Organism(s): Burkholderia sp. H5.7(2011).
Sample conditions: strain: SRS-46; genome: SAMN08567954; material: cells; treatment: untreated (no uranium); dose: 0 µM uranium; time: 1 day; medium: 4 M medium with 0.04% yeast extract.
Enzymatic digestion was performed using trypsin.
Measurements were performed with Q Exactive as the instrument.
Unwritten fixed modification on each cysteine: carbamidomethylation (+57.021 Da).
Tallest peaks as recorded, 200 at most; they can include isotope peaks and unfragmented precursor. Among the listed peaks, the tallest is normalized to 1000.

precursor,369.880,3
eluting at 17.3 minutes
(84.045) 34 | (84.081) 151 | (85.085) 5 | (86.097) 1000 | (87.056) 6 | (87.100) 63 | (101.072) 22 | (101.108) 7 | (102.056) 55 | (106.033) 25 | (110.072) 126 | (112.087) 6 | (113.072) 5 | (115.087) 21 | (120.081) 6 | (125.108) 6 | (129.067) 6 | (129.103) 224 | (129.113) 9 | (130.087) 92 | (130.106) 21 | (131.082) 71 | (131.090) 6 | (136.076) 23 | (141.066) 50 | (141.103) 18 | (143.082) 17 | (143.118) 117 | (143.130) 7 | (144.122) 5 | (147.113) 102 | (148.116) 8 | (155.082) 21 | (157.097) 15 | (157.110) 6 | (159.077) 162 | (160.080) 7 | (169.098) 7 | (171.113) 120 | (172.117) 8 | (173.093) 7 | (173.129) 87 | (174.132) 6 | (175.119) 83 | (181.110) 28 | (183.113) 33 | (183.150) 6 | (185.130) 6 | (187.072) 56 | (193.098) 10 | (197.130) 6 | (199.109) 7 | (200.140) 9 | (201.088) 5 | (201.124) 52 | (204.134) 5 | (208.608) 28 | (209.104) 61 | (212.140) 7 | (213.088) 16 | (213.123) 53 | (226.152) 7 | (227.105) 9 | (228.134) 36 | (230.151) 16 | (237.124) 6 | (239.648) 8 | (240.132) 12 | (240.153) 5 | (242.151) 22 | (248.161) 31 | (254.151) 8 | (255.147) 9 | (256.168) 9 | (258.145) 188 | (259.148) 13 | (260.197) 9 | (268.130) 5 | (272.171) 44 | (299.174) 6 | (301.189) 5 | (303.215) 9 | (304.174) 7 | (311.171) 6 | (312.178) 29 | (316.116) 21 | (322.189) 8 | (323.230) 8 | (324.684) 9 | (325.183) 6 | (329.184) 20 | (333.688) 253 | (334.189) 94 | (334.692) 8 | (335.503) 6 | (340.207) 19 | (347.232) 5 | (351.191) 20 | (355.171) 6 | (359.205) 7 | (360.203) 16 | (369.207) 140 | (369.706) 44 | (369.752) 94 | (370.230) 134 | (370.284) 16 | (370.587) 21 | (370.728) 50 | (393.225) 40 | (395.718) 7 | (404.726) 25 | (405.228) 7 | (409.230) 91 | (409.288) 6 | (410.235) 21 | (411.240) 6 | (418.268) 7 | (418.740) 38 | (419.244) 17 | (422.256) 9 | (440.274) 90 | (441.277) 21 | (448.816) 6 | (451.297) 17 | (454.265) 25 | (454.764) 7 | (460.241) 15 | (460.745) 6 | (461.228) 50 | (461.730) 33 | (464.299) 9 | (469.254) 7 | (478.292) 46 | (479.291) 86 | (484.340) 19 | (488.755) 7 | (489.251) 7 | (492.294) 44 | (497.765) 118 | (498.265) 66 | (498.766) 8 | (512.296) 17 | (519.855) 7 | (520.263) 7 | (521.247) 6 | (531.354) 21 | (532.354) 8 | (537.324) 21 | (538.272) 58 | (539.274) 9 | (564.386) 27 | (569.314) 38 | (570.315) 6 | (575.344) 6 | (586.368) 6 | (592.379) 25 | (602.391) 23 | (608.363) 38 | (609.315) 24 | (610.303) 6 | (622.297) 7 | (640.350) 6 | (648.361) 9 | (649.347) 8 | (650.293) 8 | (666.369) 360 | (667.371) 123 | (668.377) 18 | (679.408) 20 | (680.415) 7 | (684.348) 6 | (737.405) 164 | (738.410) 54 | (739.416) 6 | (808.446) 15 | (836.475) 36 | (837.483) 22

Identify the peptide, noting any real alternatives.
ISAVAPEHRK
Conf.: 0.99

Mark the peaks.
Imm-E-H2O: 84.05
Imm-K-NH3: 84.08
Imm-K-NH3 iso1: 85.09
Imm-L/I: 86.10
Imm-L/I iso1: 87.10
Imm-K: 101.11
Imm-E: 102.06
Imm-H: 110.07
Imm-R-NH3: 112.09
y1-H2O: 129.10
Imm-R: 129.11
y1-NH3: 130.09
y1-H2O iso1: 130.11
int(SA-CO): 131.08
y1-NH3 iso1: 131.09
int(SA-H2O): 141.07
int(AP-CO): 141.10
y1: 147.11
y1 iso1: 148.12
int(SA): 159.08
int(SA) iso1: 160.08
int(AP): 169.10
a2: 173.13
a2 iso1: 174.13
b2-H2O: 183.11
int(PE-CO): 199.11
b2: 201.12
int(PE): 227.11
int(AVA): 242.15
b3-H2O: 254.15
int(SAV): 258.15
int(SAV) iso1: 259.15
y2: 303.22
y5-H2O^2+: 324.68
y5-H2O^2+ iso1: 325.18
int(SAVA): 329.18
y5^2+: 333.69
y5^2+ iso1: 334.19
y5^2+ iso2: 334.69
y6-H2O^2+: 360.20
y7^2+: 418.74
y7^2+ iso1: 419.24
y3: 440.27
y3 iso1: 441.28
int(PEHR): 520.26
y4: 569.31
y4 iso1: 570.32
y5-H2O: 648.36
y5-NH3: 649.35
y5: 666.37
y5 iso1: 667.37
y5 iso2: 668.38
y6: 737.41
y6 iso1: 738.41
y6 iso2: 739.42
y7: 836.48
y7 iso1: 837.48
Likely interfering peptide: LGEEAAKPHR (3+), giving b2 171.11, y1 175.12, y2 312.18, y3 409.23, y4 537.32, y5 608.36, y7 808.45